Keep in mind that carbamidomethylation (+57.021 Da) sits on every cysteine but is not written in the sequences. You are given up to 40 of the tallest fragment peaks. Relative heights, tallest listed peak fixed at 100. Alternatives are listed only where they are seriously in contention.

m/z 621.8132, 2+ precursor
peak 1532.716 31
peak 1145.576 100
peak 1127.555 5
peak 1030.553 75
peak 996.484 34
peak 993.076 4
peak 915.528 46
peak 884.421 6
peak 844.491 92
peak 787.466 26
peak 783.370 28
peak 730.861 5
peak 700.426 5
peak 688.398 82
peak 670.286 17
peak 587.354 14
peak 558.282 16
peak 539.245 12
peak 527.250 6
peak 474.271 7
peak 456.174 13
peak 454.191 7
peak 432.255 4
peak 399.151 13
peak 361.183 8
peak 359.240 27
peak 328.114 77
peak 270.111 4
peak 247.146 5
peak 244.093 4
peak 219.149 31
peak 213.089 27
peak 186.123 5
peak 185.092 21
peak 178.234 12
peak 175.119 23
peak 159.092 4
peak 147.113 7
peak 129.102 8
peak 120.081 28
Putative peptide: PDDAGVTLDALR (90%)
Molecular formula: C52H87N15O20; Calculated mass: 1241.6252 Da; Explained intensity: 69%; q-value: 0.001; Organism: Trichoplusia ni; Neutral mass: 1241.612 Da; Residues the ladder does not order: A10-L11
Assignments:
- y1, 175.119
- a2, 185.092
- b2, 213.089
- int(DAG), 244.093
- b3, 328.114
- y3, 359.240
- b4, 399.151
- b5, 456.174
- y4, 474.271
- y5, 587.354
- y6, 688.398
- y7, 787.466
- y8, 844.491
- y9, 915.528
- y10, 1030.553
- y11, 1145.576

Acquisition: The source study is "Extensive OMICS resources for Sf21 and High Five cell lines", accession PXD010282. The study covers Spodoptera frugiperda and Trichoplusia ni. Sample conditions: strain: High Five; material: cells; extract: tryptic peptides, high pH reversed-phase prefractionated; method: MaxQuant Andromeda peak list, HCD FTMS. The peptides result from digestion with trypsin. Where isotope peaks gave a fragment's charge, it was converted to its singly charged m/z.